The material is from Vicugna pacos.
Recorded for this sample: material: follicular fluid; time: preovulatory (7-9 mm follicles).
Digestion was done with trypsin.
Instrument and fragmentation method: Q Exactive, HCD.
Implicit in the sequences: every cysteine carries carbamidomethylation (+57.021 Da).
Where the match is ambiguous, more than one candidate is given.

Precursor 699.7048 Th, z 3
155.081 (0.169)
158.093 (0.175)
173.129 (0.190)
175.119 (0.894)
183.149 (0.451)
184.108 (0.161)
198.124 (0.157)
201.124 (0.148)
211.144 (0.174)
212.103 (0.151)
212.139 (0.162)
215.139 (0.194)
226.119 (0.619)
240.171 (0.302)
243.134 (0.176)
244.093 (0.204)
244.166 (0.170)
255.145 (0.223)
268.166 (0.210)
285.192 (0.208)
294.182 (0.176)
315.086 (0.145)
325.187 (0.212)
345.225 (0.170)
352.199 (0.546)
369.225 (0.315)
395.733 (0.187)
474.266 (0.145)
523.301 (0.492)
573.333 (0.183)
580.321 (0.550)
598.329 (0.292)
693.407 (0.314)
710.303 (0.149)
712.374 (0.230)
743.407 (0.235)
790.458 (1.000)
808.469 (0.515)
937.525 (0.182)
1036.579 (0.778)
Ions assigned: 158.09 y1-NH3 | 175.12 y1 | 183.15 internal PL-CO | 211.14 internal PL | 215.14 internal LE-CO | 243.13 internal LE | 244.09 internal DQ | 255.15 y2-NH3 | 268.17 b2-NH3 | 285.19 b2 | 352.20 y3-NH3 | 369.23 y3 | 395.73 y8-H2O++ | 523.30 y5-H2O | 580.32 y6-H2O | 598.33 y6 | 693.41 y7-H2O | 790.46 y8-H2O | 808.47 y8 | 937.53 y9-H2O
Candidate peptides:
- K[+43.0058]LLETEDQAAFPLGTAPPR: 0.30
- [+43.0058]-KLLETEDQAAFPLGTAPPR: 0.05
These differ only in where the modification sits.
Measured neutral mass: 2096.093 Da